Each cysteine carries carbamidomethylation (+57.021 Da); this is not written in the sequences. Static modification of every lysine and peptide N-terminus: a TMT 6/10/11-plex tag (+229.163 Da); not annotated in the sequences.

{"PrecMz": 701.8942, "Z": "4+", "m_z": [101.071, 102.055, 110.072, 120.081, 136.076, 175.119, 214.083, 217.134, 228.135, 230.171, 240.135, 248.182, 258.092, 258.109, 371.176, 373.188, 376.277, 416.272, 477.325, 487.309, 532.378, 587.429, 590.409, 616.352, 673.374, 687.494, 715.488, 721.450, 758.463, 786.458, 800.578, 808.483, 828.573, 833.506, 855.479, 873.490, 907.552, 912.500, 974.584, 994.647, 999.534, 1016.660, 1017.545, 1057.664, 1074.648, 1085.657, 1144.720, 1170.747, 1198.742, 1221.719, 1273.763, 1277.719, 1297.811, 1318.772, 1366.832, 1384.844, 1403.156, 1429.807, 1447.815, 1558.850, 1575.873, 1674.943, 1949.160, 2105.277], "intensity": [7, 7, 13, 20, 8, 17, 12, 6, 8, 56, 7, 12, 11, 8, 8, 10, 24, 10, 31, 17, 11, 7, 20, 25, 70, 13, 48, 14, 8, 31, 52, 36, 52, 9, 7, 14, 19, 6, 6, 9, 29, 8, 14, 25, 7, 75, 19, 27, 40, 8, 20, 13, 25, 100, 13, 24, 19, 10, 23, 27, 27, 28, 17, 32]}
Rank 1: SVAEGLSGSLVQEPFQLATEKR
Confidence: very high, 99%
Modifications: only the fixed ones | Monoisotopic mass: 2803.5486 Da | Precursor mass error: -0.3 ppm | Share of listed intensity explained: 44% | Bond coverage: 16 of 21 | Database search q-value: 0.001 | Organism: Homo sapiens | Stretches of unproven order: S1-V2, G8-S9, Q16-L17, A18-E20
Annotated peaks: 101.071 (imm Q), 102.055 (imm E), 120.081 (imm F), 175.119 (y1), 230.171 (cleaved tag), 258.109 (int(AEG)), 373.188 (int(PFQ)), 416.272 (b2), 487.309 (b3), 532.378 (y2), 616.352 (b4), 673.374 (b5), 758.463 (a6), 786.458 (b6), 833.506 (y5), 855.479 (b7-18), 873.490 (b7), 912.500 (b8-18), 999.534 (b9-18), 1017.545 (b9), 1074.648 (y7), 1221.719 (y8), 1318.772 (y9), 1429.807 (y10-18), 1447.815 (y10), 1558.850 (y11-17), 1575.873 (y11), 1674.943 (y12)

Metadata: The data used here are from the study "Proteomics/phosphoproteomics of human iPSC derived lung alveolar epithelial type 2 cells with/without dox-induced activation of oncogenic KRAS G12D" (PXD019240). Sample: Homo sapiens. Recorded for this sample: strain: iPSC line with NKX2-1 GFP and SFTPC tdTomato reporters; material: iPSC-derived alveolar epithelial type 2 cells; genotype: doxycycline-inducible KRAS G12D in AAVS1; extract: whole proteome; tmt mix: doxycycline vs vehicle. Digestion protease: trypsin. MS/MS acquired on Q Exactive HF-X. These are deconvoluted peaks, so an ion of higher charge, the precursor included, can appear at its 1+ m/z.